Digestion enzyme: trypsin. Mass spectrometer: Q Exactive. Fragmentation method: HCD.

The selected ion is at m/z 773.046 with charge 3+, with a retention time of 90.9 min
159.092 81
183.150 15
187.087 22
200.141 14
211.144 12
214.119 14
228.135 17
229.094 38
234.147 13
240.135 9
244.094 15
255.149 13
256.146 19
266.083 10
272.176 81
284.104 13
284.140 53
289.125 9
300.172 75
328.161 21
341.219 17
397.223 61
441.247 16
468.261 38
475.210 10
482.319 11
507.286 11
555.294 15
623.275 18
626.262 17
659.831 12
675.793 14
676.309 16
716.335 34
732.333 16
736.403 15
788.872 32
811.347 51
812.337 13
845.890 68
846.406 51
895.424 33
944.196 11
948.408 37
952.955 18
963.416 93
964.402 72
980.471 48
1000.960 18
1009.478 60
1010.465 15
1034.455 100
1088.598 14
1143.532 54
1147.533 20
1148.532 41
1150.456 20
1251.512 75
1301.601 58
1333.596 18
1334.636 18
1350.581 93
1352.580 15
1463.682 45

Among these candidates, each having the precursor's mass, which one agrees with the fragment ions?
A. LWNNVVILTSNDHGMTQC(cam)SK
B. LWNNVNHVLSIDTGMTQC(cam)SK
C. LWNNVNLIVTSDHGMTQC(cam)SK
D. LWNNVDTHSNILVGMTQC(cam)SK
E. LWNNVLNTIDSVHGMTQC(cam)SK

Candidate C.

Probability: 99%
Fragment ions:
159.092: imm(W)
200.141: int. NL-28
214.119: int. NV
228.135: int. NL
229.094: int. NN
234.147: y2
272.176: a2
300.172: b2
328.161: int. NNV
341.219: int. NLI
441.247: int. NVNL
623.275: y5
626.262: y11^2
675.793: y12^2
732.333: y13^2
788.872: y14^2
811.347: y7
845.890: y15^2
895.424: y16^2
948.408: y8
1000.960: y18-17^2
1009.478: y18^2
1150.456: y10
1251.512: y11
1350.581: y12
1463.682: y13